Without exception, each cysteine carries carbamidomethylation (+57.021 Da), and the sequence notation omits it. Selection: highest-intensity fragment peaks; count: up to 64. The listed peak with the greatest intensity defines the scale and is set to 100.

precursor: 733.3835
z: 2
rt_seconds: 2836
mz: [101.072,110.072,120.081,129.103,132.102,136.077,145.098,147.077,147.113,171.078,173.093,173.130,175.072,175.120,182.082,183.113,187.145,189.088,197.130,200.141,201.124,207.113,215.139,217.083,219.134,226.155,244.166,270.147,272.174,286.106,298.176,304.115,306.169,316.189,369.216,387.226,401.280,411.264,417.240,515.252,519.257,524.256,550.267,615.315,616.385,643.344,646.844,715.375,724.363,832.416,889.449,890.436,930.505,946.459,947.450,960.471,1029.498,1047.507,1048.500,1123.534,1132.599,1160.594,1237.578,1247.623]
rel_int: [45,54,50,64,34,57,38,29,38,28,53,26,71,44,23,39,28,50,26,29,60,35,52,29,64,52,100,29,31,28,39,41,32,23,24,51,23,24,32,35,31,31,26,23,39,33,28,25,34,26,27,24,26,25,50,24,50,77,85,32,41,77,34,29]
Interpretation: STSSRPTTAGTISSL [0.99]
Modified residues: none | Monoisotopic mass: 1464.7420 Da | Mass error: +7.1 ppm | Bonds covered: 8 of 14 | Protein: 26S proteasome regulatory subunit 6B (NEMVEDRAFT_v1g236753, A7RYL2) | Residues: 14-28 | Neutral mass: 1464.752 Da | Termini: one end was not made by the enzyme | Stretches of unproven order: S1-T2, S3-R5, P6-A9
Ion assignments:
1047.507  b11
1160.594  b12
219.134  y2
201.124  y2-H2O
1029.498  b11-H2O
189.088  b2
1132.599  a12
515.252  b11-H2O++
724.363  p-H2O++
132.102  y1
306.169  y3
519.257  b5
524.256  b11++
1247.623  b13
171.078  b2-H2O
889.449  b9
946.459  b10
615.315  b13-H2O++

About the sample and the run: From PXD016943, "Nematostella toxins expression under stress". The sample is from Nematostella vectensis. Recorded for this sample: material: whole polyps (3 females pooled); strain: North Carolina population; treatment: control (20 °C, normal conditions). Protein digestion was performed with trypsin. These are HCD spectra acquired on Q Exactive.